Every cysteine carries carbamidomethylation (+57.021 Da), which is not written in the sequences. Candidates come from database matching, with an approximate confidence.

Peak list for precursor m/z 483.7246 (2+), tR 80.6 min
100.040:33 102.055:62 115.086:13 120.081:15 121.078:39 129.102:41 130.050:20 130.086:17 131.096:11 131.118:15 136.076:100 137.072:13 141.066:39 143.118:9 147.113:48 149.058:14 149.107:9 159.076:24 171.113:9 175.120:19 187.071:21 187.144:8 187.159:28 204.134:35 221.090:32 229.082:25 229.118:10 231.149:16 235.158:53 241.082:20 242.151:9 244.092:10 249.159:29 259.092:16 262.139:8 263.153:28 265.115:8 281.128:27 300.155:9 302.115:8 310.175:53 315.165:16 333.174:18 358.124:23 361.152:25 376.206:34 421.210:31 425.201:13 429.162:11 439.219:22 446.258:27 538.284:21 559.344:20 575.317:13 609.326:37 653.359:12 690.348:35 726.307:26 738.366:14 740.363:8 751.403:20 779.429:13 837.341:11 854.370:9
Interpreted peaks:
147.113 y1
310.175 y2
439.219 y3
538.284 y4
609.326 y5
738.366 y6
100.040 b1
229.082 b2
358.124 b3
429.162 b4
129.102 y1-H2O
130.086 y1-NH3
421.210 y3-H2O
425.201 y7-H2O++
300.155 internal-EAV
102.055 imm E
136.076 imm Y
Best match: (ac)-GEEAVEYK, probability 99%
Mods: acetylation on the N-terminus | Precursor mass error: +0.5 ppm | Cleavages seen: 7 of 7 | Measured neutral mass: 965.435 Da

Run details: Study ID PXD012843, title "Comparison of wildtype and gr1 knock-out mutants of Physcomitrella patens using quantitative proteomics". Taxon: Physcomitrium patens. Experimental condition: material: protonema; treatment: low light; mixed genotypes: wild type background (plastid roGFP2 sensor line) and gr1 knockout. Enzymatic digestion was performed using trypsin. Instrument = Q Exactive; fragmentation = HCD.